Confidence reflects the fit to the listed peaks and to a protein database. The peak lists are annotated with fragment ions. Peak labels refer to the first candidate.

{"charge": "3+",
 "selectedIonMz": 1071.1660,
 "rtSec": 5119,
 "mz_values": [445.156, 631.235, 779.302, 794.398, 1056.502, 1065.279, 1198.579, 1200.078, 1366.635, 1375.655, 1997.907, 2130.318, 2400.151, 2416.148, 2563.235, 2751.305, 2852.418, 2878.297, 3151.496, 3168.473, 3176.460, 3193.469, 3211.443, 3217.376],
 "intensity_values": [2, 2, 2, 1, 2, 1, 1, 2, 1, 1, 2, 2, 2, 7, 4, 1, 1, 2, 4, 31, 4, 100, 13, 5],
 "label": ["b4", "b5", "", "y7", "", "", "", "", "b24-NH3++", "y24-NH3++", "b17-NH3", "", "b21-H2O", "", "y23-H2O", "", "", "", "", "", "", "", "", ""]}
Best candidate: DAEEWFHTKSAELNKEVSTNTAM(ox)IQTSK
P(correct): 0.60
Measured neutral mass: 3210.476 Da

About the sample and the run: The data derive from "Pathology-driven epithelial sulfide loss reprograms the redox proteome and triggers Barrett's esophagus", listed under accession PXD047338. The biological source of the sample is Homo sapiens. Experimental condition: material: esophageal biopsy. The peptides come from proteins digested with trypsin. Instrument = timsTOF Pro 2.